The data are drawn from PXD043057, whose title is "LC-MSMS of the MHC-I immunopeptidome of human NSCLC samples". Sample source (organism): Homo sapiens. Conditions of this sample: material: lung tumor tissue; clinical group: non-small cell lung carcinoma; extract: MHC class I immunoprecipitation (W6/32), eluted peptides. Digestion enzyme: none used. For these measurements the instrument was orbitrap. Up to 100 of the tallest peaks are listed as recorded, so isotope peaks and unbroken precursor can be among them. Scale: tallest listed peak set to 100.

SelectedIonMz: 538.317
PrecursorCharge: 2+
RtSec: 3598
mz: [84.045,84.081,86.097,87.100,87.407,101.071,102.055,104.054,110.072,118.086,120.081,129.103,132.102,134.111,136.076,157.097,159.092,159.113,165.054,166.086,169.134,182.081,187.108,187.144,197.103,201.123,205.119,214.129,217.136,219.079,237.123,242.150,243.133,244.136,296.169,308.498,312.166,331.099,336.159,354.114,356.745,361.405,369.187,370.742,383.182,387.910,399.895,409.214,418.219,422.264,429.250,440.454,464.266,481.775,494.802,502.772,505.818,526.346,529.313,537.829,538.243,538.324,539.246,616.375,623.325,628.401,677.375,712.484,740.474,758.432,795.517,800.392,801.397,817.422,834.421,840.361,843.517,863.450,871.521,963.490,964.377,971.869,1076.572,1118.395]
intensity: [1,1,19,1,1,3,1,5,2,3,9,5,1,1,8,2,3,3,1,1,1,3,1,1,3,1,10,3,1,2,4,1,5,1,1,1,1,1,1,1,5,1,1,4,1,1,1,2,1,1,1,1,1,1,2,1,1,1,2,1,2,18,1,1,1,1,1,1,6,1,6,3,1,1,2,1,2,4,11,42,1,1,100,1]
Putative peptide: KRLQTLMSV [very high]
PTMs: none | Elemental formula: C46H86N14O13S | Calculated monoisotopic mass: 1074.6219 Da | Matched intensity: 19% | Neutral mass: 1074.619 Da
Ions assigned:
| m/z | ion |
|---|---|
| 84.045 | imm(Q-NH3) |
| 84.081 | imm(K-NH3) |
| 86.097 | imm(L/I) |
| 87.100 | imm(L/I)+i |
| 101.071 | imm(Q) |
| 104.054 | imm(M) |
| 118.086 | y(1) |
| 187.108 | y(2)-H2O |
| 205.119 | y(2) |
| 336.159 | y(3) |
| 370.742 | b(6)^2 |
| 526.346 | b(4) |
| 529.313 | parent-H2O^2 |
| 712.484 | a(6) |
| 740.474 | b(6) |
| 871.521 | b(7) |